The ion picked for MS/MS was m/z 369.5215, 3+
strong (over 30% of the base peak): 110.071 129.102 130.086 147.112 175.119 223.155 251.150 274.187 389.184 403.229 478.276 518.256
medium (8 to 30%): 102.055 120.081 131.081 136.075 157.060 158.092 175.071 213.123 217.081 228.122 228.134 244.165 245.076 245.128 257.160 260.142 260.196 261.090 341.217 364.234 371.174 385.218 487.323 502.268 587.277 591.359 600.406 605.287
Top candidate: KMELSDEVR (firm)
Modifications: none
Calculated mass: 1105.5438 Da
Error: -1.0 ppm
Bonds covered: 7 of 8
Neutral mass: 1105.543 Da
Order not shown by the fragments: K1-M2
Peaks accounted for:
E immonium	102.06
y(1)-NH3	158.09
y(1)	175.12
DE-CO internal	217.08
DE internal	245.08
y(2)-NH3	257.16
b(2)	260.14
ME internal	261.09
y(2)	274.19
b(3)-H2O	371.17
y(3)-H2O	385.22
b(3)	389.18
y(3)	403.23
b(4)	502.27
y(4)	518.26
y(5)-H2O	587.28
y(5)	605.29

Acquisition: The digesting enzyme was trypsin. Spectra from Q Exactive HF-X.